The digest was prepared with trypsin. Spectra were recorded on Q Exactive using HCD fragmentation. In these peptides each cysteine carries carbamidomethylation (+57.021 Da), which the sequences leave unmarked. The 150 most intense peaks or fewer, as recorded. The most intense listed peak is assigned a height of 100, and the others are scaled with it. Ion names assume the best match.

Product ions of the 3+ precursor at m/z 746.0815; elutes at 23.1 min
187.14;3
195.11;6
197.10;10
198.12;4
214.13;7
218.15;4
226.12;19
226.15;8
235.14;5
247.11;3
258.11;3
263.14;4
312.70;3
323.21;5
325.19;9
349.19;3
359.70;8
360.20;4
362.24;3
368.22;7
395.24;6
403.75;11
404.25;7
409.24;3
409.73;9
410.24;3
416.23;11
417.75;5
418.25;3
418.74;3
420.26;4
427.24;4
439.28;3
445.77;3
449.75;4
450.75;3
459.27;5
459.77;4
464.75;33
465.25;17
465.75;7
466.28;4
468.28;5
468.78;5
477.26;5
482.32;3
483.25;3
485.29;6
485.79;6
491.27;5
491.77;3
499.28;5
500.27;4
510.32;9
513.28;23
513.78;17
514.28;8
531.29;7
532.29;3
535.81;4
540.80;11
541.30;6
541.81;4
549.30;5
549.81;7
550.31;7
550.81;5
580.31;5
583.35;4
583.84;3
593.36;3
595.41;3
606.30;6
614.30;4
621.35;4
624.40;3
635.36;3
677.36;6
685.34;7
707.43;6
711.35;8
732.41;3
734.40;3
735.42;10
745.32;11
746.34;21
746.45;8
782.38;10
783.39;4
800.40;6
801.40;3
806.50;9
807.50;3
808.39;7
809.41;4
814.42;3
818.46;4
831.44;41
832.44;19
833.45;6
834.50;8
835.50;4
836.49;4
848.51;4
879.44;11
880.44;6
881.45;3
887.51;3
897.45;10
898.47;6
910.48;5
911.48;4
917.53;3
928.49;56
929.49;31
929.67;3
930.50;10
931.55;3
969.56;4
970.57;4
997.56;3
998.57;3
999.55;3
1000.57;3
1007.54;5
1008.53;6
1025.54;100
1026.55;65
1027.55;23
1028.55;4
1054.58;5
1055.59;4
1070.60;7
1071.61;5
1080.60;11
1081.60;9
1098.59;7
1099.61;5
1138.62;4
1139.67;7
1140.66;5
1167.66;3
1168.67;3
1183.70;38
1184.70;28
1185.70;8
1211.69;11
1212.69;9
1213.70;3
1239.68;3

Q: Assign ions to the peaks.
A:
| m/z | ion |
|---|---|
| 218.15 | y2 |
| 349.19 | y3 |
| 477.26 | y4 |
| 606.30 | y5 |
| 734.40 | y6 |
| 831.44 | y7 |
| 416.23 | y7++ |
| 928.49 | y8 |
| 464.75 | y8++ |
| 1025.54 | y9 |
| 513.28 | y9++ |
| 1138.62 | y10 |
| 1239.68 | y11 |
| 214.13 | b2 |
| 439.28 | b4 |
| 510.32 | b5 |
| 735.42 | b7 |
| 368.22 | b7++ |
| 834.50 | b8 |
| 417.75 | b8++ |
| 997.56 | b9 |
| 499.28 | b9++ |
| 1098.59 | b10 |
| 549.81 | b10++ |
| 1211.69 | b11 |
| 814.42 | y7-NH3 |
| 910.48 | y8-H2O |
| 1007.54 | y9-H2O |
| 197.10 | b2-NH3 |
| 359.70 | b7-NH3++ |
| 409.24 | b8-NH3++ |
| 1080.60 | b10-H2O |
| 540.80 | b10-H2O++ |
| 482.32 | a5 |
| 707.43 | a7 |
| 806.50 | a8 |
| 969.56 | a9 |
| 1183.70 | a11 |
| 195.11 | internal PP |
| 198.12 | internal PQ-CO |
| 226.12 | internal PQ |
| 226.15 | internal PK |
| 235.14 | internal VY-CO |
| 258.11 | internal EQ |
| 263.14 | internal VY |
| 323.21 | internal PPK |
| 325.19 | internal PQV |
| 420.26 | internal PPPK |
| 549.30 | internal PPPKE |
| 580.31 | internal PPKEQ |
| 614.30 | internal PKEQM |
| 677.36 | internal PPPKEQ |
| 685.34 | internal PKEQMA |
| 711.35 | internal PPKEQM |
| 360.20 | b7-NH3++ M+1 |
| 418.25 | b8++ M+1 |
| 465.25 | y8++ M+1 |
| 465.75 | y8++ M+2 |
| 513.78 | y9++ M+1 |
| 514.28 | y9++ M+2 |
| 541.30 | b10-H2O++ M+1 |
| 541.81 | b10-H2O++ M+2 |
| 550.31 | b10++ M+1 |
| 550.81 | b10++ M+2 |
| 807.50 | a8 M+1 |
| 832.44 | y7 M+1 |
| 833.45 | y7 M+2 |
| 835.50 | b8 M+1 |
| 929.49 | y8 M+1 |
| 930.50 | y8 M+2 |
| 970.57 | a9 M+1 |
| 998.57 | b9 M+1 |
| 1008.53 | y9-H2O M+1 |
| 1026.55 | y9 M+1 |
| 1027.55 | y9 M+2 |
| 1028.55 | y9 M+3 |
| 1081.60 | b10-H2O M+1 |
| 1184.70 | a11 M+1 |
| 1185.70 | a11 M+2 |
| 1212.69 | b11 M+1 |
| 1213.70 | b11 M+2 |

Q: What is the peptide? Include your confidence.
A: GRPKAPQVYTIPPPKEQMAK
P(correct): 0.99